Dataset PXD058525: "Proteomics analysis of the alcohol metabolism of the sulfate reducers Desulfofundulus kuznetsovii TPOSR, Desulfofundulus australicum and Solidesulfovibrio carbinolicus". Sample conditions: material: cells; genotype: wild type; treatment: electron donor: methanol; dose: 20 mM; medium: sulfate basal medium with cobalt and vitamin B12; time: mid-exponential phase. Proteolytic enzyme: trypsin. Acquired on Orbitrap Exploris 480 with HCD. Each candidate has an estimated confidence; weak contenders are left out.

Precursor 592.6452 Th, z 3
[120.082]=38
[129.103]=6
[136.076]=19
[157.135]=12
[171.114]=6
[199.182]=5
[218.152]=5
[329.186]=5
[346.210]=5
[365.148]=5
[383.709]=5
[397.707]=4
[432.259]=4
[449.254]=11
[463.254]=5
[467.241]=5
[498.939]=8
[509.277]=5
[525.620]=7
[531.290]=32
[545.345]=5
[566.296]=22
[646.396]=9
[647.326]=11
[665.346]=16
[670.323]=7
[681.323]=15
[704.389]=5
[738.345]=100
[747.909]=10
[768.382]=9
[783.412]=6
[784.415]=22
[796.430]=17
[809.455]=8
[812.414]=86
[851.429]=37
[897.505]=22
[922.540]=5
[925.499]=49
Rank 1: YRFPTFILGDGYQAK
Confidence: 99%
PTMs: none; Calculated mass: 1774.9043 Da; Error: +5.4 ppm; Protein: 2-oxoglutarate ferredoxin oxidoreductase subunit alpha (SAMN02745218_01538, A0A1M4Z8L5); Observed mass: 1774.914 Da; Order taken from the database: Y1-F3, P4-T5, A14-K15
Fragment annotation: {"120.082": "Imm-F", "129.103": "y1-H2O", "136.076": "Imm-Y", "171.114": "LG internal", "218.152": "y2", "329.186": "y3-NH3", "346.210": "y3", "397.707": "b6-H2O 2+", "463.254": "b7 2+", "467.241": "b3", "509.277": "y4", "566.296": "y5", "647.326": "b5-H2O", "665.346": "b5", "681.323": "y6", "738.345": "y7", "784.415": "a6", "812.414": "b6", "851.429": "y8", "897.505": "a7", "925.499": "b7"}
Likely interfering peptide: ALPPFDAAALYTLKER, charge 3, m/z 592.67; its peaks: y3 432.259, y4 545.345, y5 646.396, b8 783.412, y6 809.455, y7 922.540